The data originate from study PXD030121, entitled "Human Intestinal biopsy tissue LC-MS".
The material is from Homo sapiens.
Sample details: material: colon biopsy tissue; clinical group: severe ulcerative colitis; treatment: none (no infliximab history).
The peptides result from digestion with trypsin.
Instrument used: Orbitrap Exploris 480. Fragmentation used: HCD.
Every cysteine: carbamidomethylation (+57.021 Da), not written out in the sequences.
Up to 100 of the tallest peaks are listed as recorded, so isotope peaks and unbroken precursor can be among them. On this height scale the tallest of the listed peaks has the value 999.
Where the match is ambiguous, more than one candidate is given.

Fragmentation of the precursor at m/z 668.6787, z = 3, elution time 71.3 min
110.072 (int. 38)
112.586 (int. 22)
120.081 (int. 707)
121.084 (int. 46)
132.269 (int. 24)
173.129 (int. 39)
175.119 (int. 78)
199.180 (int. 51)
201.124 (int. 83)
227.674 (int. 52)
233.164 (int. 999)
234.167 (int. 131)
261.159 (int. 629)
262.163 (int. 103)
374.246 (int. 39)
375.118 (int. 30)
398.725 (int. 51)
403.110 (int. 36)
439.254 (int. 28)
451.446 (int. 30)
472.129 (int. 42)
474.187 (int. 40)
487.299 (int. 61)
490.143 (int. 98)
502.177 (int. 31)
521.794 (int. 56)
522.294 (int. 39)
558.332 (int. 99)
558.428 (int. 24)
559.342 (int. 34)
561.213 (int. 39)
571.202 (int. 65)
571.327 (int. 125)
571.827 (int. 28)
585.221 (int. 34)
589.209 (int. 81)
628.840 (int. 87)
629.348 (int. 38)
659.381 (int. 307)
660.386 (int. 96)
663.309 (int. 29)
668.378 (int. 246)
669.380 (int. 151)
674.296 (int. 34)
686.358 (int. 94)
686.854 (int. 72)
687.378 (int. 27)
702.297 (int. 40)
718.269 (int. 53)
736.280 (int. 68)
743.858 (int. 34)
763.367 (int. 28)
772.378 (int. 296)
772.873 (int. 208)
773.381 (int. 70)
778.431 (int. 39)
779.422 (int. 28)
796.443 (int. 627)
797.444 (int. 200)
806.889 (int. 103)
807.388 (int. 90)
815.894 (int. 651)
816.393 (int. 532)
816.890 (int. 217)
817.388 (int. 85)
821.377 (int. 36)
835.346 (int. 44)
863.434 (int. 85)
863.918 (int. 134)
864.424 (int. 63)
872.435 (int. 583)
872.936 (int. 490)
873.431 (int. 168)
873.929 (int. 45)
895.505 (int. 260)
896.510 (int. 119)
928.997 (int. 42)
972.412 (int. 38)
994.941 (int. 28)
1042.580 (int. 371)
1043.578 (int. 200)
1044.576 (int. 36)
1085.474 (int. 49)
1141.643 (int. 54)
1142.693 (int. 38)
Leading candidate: FLLSGDDDVFVHTANVVR 0.99
Modified residues: none
Molecular formula: C90H138N24O28
Monoisotopic mass: 2003.0112 Da
Explained intensity: 86%
Bond coverage: 14 of 17
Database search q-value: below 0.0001
Protein: Acetylgalactosaminyl-O-glycosyl-glycoprotein beta-1,3-N-acetylglucosaminyltransferase (B3GNT6, Q6ZMB0)
Location: 217-234
Organism: Homo sapiens
Precursor neutral mass: 2003.014 Da
Identified fragments: 110.072 imm H, 120.081 imm F, 121.084 imm F isotope, 173.129 internal-LS-CO, 175.119 y1+, 201.124 internal-LS, 233.164 a2+, 234.167 a2+ isotope, 261.159 b2+, 262.163 b2+ isotope, 374.246 b3+, 398.725 y7++, 403.110 internal-GDDD, 439.254 y8-H2O++, 487.299 y4+, 521.794 y9++, 522.294 y9++ isotope, 558.332 y5+, 571.327 y10++, 571.827 y10++ isotope, 628.840 y11++, 659.381 y6+, 660.386 y6+ isotope, 686.358 y12++, 686.854 y12++ isotope, 743.858 y13++, 763.367 y14-H2O++, 772.378 y14++, 772.873 y14++ isotope, 773.381 y14++ 2nd isotope, 778.431 y7-H2O+, 779.422 y7-NH3+, 796.443 y7+, 797.444 y7+ isotope, 806.889 y15-H2O++, 807.388 y15-H2O++ isotope, 815.894 y15++, 816.393 y15++ isotope, 816.890 y15++ 2nd isotope, 817.388 y15++ 3rd isotope, 863.434 y16-H2O++, 863.918 y16-NH3++, 864.424 y16-NH3++ isotope, 872.435 y16++, 872.936 y16++ isotope, 873.431 y16++ 2nd isotope, 873.929 y16++ 3rd isotope, 895.505 y8+, 896.510 y8+ isotope, 1042.580 y9+, 1043.578 y9+ isotope, 1044.576 y9+ 2nd isotope, 1141.643 y10+